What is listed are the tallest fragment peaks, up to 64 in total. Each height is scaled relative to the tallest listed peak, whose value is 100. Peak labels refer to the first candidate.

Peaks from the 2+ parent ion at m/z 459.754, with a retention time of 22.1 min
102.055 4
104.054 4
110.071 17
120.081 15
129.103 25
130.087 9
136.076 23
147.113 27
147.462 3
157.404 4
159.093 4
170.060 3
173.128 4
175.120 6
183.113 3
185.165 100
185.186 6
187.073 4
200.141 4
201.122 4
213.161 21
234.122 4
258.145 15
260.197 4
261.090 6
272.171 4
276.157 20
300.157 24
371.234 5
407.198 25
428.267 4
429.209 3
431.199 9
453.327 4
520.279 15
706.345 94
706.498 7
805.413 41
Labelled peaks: y1 147.113, y2 276.157, y3 407.198, y4 520.279, y6 706.345, y7 805.413, b2 213.161, y1-H2O 129.103, y1-NH3 130.087, y2-H2O 258.145, a2 185.165, GE internal 187.073, ME internal 261.090, GEI internal 300.157, GEIM internal 431.199, immonium E 102.055, immonium M 104.054
Matches: {"IVGEIMEK": "99%"}
Modified residues: none
Molecular formula: C40H71N9O13S
Calculated monoisotopic mass: 917.4892 Da
Share of listed intensity explained: 77%
Backbone bonds with an ion: 6 of 7
Precursor neutral mass: 917.493 Da

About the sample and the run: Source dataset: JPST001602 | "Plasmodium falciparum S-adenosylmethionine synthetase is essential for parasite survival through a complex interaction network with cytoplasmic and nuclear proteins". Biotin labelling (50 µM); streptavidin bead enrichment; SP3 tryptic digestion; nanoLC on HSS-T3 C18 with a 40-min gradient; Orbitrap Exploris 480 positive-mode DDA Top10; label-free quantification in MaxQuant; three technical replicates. The sample: organism: Plasmodium falciparum; strain: NF54; extract: streptavidin pull-down of biotinylated proteins; method: nanoLC-MS/MS Orbitrap Exploris 480 DDA positive mode. Digestion enzyme: trypsin. Fragment ions were generated by HCD.